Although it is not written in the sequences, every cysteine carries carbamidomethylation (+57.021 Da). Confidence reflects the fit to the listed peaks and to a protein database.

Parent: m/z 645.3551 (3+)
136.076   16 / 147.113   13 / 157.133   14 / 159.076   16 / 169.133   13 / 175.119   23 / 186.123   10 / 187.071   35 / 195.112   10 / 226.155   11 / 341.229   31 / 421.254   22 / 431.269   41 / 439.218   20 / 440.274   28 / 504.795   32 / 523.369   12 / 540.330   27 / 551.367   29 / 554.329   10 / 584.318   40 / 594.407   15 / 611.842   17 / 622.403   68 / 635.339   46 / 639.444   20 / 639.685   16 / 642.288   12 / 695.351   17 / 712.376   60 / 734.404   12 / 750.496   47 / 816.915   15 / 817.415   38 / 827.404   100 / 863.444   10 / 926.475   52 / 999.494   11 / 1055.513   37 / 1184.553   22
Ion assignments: y1+ +R at 175.12, y3+ +FV at 421.25, y4+ +Y at 584.32, y5+ +Q at 712.38, y6+ +D at 827.40, y7+ +V at 926.48, y8+ +E at 1055.51, y9+ +E at 1184.55, b3+ +ALR at 341.23, b5+ +PI at 551.37, b6+ +A at 622.40, b7+ +K at 750.50, b8++ +E at 440.27, b9++ +E at 504.80, b10++ +V at 554.33, b11++ +D at 611.84, y5-NH3+ at 695.35, b8-H2O++ at 431.27, a2+ at 157.13, a5+ at 523.37, a6+ at 594.41, precursor-NH3+++ at 639.69, imm Y at 136.08
Peptide: ALRPIAKEEVDQYFVR (confident, 99%)
Mass error: +0.7 ppm
Share of listed intensity explained: 70%
Cleavages seen: 11 of 15
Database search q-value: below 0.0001
Protein match: Glucose-6-phosphate 1-dehydrogenase (zwf, A0ABN3ZDJ3)
Species: Bacillus atrophaeus
Neutral mass: 1933.043 Da
Probably co-isolated: GELPKDWDKEVPVYEK [z=3] - y1+ at 147.11, b2+ at 187.07, y3+ at 439.22, y5+ at 635.34, y6+ at 734.40, y7+ at 863.44

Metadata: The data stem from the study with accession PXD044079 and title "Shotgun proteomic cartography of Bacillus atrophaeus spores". The material is from Bacillus atrophaeus ATCC 9372. Enzyme: trypsin. Acquisition instrument: Q Exactive HF.